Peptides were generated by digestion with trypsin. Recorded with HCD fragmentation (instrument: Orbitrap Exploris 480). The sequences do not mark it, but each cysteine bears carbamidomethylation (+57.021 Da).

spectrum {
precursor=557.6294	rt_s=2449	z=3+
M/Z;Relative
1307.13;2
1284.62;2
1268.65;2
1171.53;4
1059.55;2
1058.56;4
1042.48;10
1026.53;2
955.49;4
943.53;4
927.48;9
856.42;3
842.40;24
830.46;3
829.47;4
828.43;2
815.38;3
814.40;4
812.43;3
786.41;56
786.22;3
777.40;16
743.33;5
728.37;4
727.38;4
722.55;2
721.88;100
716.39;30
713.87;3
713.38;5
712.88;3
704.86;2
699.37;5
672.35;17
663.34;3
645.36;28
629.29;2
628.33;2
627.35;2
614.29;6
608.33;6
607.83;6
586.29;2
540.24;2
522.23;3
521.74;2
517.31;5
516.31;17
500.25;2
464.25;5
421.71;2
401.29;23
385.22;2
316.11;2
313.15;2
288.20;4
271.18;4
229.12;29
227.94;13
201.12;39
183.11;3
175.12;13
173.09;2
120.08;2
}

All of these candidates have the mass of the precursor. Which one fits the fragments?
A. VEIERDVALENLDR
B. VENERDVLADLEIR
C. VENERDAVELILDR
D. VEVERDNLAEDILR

Choice D, VEVERDNLAEDILR.

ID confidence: near certain
What each peak is:
* 175.12 = y(1)
* 201.12 = a(2)
* 229.12 = b(2)
* 271.18 = y(2)-NH3
* 288.20 = y(2)
* 316.11 = internal AED
* 385.22 = internal VER
* 401.29 = y(3)
* 421.71 = b(7)^2
* 500.25 = internal VERD
* 516.31 = y(4)
* 607.83 = y(10)^2
* 608.33 = y(10)^2 13C
* 627.35 = y(5)-H2O
* 628.33 = y(5)-NH3
* 645.36 = y(5)
* 663.34 = y(11)-H2O^2
* 672.35 = y(11)^2
* 699.37 = y(6)-NH3
* 712.88 = y(12)-H2O^2
* 713.38 = y(12)-NH3^2
* 716.39 = y(6)
* 721.88 = y(12)^2
* 728.37 = b(6)
* 777.40 = y(13)-H2O^2
* 786.41 = y(13)^2
* 829.47 = y(7)
* 842.40 = b(7)
* 943.53 = y(8)
* 955.49 = b(8)
* 1026.53 = b(9)
* 1058.56 = y(9)